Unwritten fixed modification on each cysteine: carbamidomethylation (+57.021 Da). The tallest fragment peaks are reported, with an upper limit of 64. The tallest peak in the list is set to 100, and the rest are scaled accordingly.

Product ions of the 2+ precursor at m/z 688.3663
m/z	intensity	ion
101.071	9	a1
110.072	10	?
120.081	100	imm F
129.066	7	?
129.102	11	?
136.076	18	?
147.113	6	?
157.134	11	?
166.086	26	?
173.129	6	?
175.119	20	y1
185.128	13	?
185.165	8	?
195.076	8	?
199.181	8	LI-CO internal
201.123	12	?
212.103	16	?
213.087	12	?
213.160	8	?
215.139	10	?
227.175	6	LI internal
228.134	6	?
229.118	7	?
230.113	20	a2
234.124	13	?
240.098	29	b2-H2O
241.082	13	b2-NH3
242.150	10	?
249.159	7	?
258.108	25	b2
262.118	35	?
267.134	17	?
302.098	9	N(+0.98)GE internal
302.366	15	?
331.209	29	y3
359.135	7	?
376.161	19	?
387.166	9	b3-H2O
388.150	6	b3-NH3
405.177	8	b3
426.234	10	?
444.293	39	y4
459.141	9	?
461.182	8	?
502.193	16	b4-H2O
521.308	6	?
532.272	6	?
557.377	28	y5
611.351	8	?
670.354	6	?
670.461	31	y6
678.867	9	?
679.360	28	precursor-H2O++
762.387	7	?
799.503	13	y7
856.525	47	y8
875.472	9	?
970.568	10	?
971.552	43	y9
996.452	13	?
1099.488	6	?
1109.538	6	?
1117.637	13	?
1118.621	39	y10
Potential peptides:
* QEFN(+0.98)GELILGVR, 99%
Calculated monoisotopic mass: 1374.7143 Da
Precursor error: +2.7 ppm
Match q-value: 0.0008
Order not fixed by the main ion series: Q1-E2, G10-V11

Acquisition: The sample was obtained from Legionella pneumophila. Proteolysis: trypsin. Mass spectrometer: Q Exactive. Fragmentation method: HCD.